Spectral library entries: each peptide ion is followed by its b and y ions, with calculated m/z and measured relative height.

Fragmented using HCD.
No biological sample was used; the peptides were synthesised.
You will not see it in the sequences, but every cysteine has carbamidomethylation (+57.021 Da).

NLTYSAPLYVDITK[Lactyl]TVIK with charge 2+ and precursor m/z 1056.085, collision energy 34
BEGIN PEAKS
(147.113 95) y1
(228.134 547) b2
(260.197 62) y2
(329.182 246) b3
(359.265 54) y3
(460.313 114) y4
(579.277 30) b5
(650.314 49) b6
(660.429 113) y5
(761.477 185) y6
(874.561 144) y7
(989.588 261) y8
(1088.656 183) y9
(1251.719 183) y10
(1364.804 54) y11
(1461.856 1000) y12
(1532.893 146) y13
(1619.925 212) y14
(1782.989 56) y15
END PEAKS

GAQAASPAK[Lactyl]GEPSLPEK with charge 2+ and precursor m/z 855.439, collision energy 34
BEGIN PEAKS
(129.066 165) b2
(147.113 154) y1
(257.124 700) b3
(276.155 84) y2
(328.162 388) b4
(373.208 1000) y3
(399.199 188) b5
(486.231 130) b6
(486.292 75) y4
(573.324 46) y5
(612.827 145) y11 2+
(656.343 28) y12 2+
(670.377 991) y6
(791.410 171) y15 2+
(799.420 153) y7
(854.437 40) b9
(856.441 879) y8
(911.458 38) b10
(1056.557 242) y9
(1127.594 70) y10
(1224.647 965) y11
(1311.679 431) y12
(1382.716 184) y13
(1453.753 90) y14
END PEAKS

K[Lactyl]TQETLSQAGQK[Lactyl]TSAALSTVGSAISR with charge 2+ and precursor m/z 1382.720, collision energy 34
BEGIN PEAKS
(175.119 331) y1
(262.151 372) y2
(302.171 244) b2
(430.230 206) b3
(559.272 172) b4
(590.326 1000) y6
(660.320 225) b5
(689.394 295) y7
(790.442 351) y8
(877.474 691) y9
(990.558 293) y10
(1061.595 276) y11
(1132.632 226) y12
(1219.664 288) y13
(1320.712 599) y14
(1520.828 252) y15
(1705.908 250) y17
(1776.945 265) y18
END PEAKS

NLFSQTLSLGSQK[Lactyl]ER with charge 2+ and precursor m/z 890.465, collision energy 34
BEGIN PEAKS
(175.119 346) y1
(228.134 395) b2
(304.162 86) y2
(375.203 428) b3
(462.235 50) b4
(504.278 74) y3
(632.336 47) y4
(691.341 42) b6
(719.368 141) y5
(776.390 851) y6
(889.474 355) y7
(891.457 333) b8
(976.506 1000) y8
(1089.590 492) y9
(1190.638 552) y10
(1318.696 191) y11
(1405.728 555) y12
(1552.797 176) y13
END PEAKS